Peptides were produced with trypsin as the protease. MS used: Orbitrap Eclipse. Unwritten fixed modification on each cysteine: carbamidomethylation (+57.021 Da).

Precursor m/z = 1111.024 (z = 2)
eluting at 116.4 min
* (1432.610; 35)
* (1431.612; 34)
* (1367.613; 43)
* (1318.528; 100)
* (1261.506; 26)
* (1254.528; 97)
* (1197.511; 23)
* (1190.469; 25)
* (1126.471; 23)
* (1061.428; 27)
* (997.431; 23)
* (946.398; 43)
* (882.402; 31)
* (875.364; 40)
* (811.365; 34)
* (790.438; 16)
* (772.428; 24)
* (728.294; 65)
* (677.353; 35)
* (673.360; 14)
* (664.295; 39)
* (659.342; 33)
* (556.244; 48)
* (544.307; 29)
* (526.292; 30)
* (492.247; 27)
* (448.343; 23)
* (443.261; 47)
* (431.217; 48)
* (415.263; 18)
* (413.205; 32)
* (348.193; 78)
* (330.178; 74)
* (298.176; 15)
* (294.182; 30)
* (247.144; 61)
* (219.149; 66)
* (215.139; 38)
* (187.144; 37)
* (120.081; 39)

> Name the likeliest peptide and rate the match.
1. FVTLTDILGAEDAFGDM[Oxidation]DFK, very strong

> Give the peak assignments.
imm(F) (120.081); int. TL-CO (187.144); int. TL (215.139); a2 (219.149); b2 (247.144); y2 (294.182); b3-H2O (330.178); b3 (348.193); int. TLTD (431.217); b4-H2O (443.261); y4-CH4SO (492.247); y4 (556.244); b6-H2O (659.342); y6-CH4SO (664.295); b6 (677.353); y6 (728.294); b7-H2O (772.428); b7 (790.438); y7-CH4SO (811.365); y7 (875.364); y8-CH4SO (882.402); y8 (946.398); y9-CH4SO (997.431); y9 (1061.428); y10-CH4SO (1126.471); y10 (1190.469); y11-CH4SO (1197.511); y12-CH4SO (1254.528); y11 (1261.506); y12 (1318.528); y13-CH4SO (1367.613); y13 (1431.612); y13+i (1432.610)

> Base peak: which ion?
m/z 1318.528 = y12; the last 12 residues (GAEDAFGDMDFK), charge 1+.